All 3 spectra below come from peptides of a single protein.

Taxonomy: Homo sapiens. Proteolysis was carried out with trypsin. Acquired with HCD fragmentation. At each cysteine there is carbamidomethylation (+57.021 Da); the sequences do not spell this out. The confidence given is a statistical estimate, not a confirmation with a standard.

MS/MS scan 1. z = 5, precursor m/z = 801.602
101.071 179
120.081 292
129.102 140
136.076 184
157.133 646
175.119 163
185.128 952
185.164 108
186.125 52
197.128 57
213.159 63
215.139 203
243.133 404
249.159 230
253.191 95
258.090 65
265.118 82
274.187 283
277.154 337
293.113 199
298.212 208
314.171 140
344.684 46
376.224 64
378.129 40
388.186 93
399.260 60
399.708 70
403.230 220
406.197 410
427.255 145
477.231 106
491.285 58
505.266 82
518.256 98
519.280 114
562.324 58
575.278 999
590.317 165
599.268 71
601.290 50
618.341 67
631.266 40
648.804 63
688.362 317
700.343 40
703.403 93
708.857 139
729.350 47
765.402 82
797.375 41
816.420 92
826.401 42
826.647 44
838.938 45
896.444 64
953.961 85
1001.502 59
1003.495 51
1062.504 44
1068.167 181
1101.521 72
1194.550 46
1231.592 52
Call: LALEYIVPCMNKHGICVVDDFLGKETGQQIGDEVR [high, 99%]
Ions assigned: 575.278 y5, 185.128 b2, 157.133 a2, 406.197 int. LEY, 243.133 int. LE, 277.154 int. YI, 688.362 y6, 120.081 immonium F, 274.187 y2, 249.159 int. YI-CO, 403.230 y3, 298.212 b3, 215.139 int. LE-CO, 293.113 int. EY, 136.076 immonium Y, 1068.167 y28^3, 101.071 immonium Q, 590.317 b5, 175.119 y1, 427.255 b4, 314.171 int. ALE, 708.857 y13^2, 519.280 int. LEYI, 185.164 int. IV-CO, 477.231 int. ALEY, 518.256 y4, 703.403 b6, 388.186 int. LEY-H2O, 816.420 y7, 953.961 y17^2, 765.402 y14^2, 505.266 int. EYIV, 265.118 int. EY-CO, 399.708 y7-H2O^2, 258.090 int. PC, 896.444 y16^2, 376.224 int. YIV, 213.159 int. IV, 399.260 a4, 1001.502 y9, 562.324 a5, 197.128 int. VP, 1231.592 y11, 186.125 int. GK, 1003.495 y18^2, 344.684 y6^2, 838.938 y15^2, 700.343 y13-NH3^2, 378.129 int. DDF, 631.266 int. PCMNK

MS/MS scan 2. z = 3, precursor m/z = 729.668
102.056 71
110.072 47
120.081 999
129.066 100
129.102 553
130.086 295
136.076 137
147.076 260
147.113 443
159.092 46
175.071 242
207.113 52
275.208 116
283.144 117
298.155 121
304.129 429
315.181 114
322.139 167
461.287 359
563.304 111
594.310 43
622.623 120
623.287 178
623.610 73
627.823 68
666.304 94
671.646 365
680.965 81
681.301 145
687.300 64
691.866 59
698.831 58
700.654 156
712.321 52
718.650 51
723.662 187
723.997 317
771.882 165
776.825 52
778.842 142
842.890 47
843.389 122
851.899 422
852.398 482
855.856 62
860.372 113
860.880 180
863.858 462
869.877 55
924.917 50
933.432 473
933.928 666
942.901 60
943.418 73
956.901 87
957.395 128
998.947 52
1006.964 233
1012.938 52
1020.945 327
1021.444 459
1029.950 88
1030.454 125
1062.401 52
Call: SSFYCCKEHQRQDWKK [high, 99%]
Ions assigned: 120.081 immonium F, 933.928 y13^2 iso1, 129.102 y1-H2O, 852.398 y12^2 iso1, 933.432 y13^2, 863.858 b13^2, 1021.444 b15^2 iso1, 147.113 y1, 304.129 b3-H2O, 851.899 y12^2, 671.646 y14^3, 461.287 y3, 1020.945 b15^2, 723.997 p-NH3^3, 130.086 y1-NH3, 147.076 a2, 175.071 b2, 1006.964 y14^2, 723.662 p-H2O^3, 322.139 b3, 771.882 y11^2, 700.654 y15^3, 136.076 immonium Y, 957.395 b14^2 iso1, 843.389 y12-NH3^2, 622.623 y13^3, 275.208 y2, 315.181 int. WK, 563.304 y8^2, 956.901 b14^2, 102.056 immonium E, 627.823 y9^2, 691.866 y10^2, 1062.401 b8, 924.917 y13-NH3^2, 842.890 y12-H2O^2, 110.072 immonium H, 159.092 immonium W

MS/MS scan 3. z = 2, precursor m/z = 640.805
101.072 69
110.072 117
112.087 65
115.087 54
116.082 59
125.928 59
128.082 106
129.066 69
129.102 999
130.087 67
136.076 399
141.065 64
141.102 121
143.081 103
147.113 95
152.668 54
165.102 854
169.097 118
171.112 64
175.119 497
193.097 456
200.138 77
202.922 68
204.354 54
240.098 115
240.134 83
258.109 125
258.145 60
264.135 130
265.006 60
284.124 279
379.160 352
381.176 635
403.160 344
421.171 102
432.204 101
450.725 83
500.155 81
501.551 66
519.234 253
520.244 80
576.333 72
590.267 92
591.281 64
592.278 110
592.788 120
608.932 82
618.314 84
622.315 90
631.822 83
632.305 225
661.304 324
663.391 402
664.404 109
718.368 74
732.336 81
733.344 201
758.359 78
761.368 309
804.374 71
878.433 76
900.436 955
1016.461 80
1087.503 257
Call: PPADPAAAASPCR [high, 99%]
Ions assigned: 900.436 y9, 381.176 b4, 175.119 y1, 661.304 y6, 284.124 int. PAD, 519.234 y4, 632.305 p-NH3^2, 592.278 y12^2, 432.204 y3, 590.267 y5, 450.725 y9^2, 240.134 int. PAA, 732.336 y7, 112.087 immonium R-NH3

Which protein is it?
Egl nine homolog 1 (EGLN1, Q9GZT9).

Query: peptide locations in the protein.
SSFYCCKEHQRQDWKK (38-53), PPADPAAAASPCR (116-128), LALEYIVPCMNKHGICVVDDFLGKETGQQIGDEVR (193-227).

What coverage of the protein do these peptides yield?
64 of 426 residues, which is 15%.